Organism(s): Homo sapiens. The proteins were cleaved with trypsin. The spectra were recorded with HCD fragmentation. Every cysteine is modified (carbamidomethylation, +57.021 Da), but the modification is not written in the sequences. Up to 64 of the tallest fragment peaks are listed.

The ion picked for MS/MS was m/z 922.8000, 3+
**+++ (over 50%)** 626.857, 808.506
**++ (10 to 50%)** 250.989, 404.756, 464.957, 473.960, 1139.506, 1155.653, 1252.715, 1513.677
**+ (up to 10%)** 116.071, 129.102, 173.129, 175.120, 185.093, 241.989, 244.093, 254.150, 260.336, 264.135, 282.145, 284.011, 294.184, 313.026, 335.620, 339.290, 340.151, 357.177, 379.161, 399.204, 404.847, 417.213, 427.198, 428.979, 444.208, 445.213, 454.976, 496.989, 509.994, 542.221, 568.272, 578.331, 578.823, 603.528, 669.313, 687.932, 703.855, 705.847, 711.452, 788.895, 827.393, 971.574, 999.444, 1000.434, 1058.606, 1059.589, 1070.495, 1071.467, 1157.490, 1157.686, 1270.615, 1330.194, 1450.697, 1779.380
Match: LPGDGQTSAGDASLQDPPSYPPVQVIR with an M+1 precursor
Reliability: probable, 90%
Modifications: none
Molecular formula: C120H189N33O42
Share of listed intensity explained: 71%
Cleavages seen: 14 of 26
Protein match: Transmembrane protein 44 (TMEM44, Q2T9K0)
Residues: 394-420
Species: Homo sapiens
Fragment assignments:
  175.120 y1
  185.093 int PS
  244.093 int QD
  264.135 int PPS-H2O
  282.145 int PPS
  294.184 int PPV
  357.177 int LQD
  404.756 y7++
  444.208 int SLQD
  445.213 int PPSY
  568.272 b6
  578.331 y10++
  626.857 y11++
  669.313 b7
  711.452 y6
  808.506 y7
  827.393 b9
  971.574 y8
  999.444 b11
  1058.606 y9
  1070.495 b12
  1139.506 b13-H2O
  1155.653 y10
  1157.490 b13
  1252.715 y11
  1270.615 b14
  1513.677 b16